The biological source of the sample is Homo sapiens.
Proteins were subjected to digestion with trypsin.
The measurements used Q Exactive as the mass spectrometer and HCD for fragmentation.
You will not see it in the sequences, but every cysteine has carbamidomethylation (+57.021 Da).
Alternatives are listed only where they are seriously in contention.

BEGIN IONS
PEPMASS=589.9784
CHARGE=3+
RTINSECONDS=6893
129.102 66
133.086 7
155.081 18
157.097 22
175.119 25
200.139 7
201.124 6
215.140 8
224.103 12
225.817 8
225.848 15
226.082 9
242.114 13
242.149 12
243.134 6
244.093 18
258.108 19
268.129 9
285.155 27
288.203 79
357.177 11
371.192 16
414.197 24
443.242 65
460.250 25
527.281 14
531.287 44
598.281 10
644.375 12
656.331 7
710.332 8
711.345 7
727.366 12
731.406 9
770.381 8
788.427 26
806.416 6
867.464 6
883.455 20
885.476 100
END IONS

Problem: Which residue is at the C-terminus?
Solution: R = arginine.

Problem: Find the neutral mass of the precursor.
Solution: 1766.913 Da, i.e. (m/z − 1.00728) × 3.

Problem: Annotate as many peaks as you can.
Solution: 175.119 -> y1, 288.203 -> y2, 460.250 -> y4, 531.287 -> y5, 644.375 -> y6, 731.406 -> y7, 788.427 -> y8, 885.476 -> y9, 443.242 -> y9++, 806.416 -> y15++, 157.097 -> b1, 285.155 -> b2, 414.197 -> b3, 527.281 -> b4, 656.331 -> b5, 883.455 -> b7, 867.464 -> y9-H2O, 268.129 -> b2-NH3, 129.102 -> a1, 155.081 -> PG internal, 201.124 -> SL internal, 215.140 -> EL-CO internal, 224.103 -> PGS-H2O internal, 226.082 -> EN-H2O internal, 242.114 -> PGS internal, 242.149 -> LAG internal, 243.134 -> EL internal, 244.093 -> EN internal, 258.108 -> QE internal, 357.177 -> LEN internal, 371.192 -> QEL internal

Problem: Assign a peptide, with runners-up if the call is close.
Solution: [Carbamyl]-IQELENLPGSLAGDLR (90%)

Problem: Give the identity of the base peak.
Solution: What appears at m/z 885.476 is y9, namely the last 9 residues (PGSLAGDLR), charge 1+.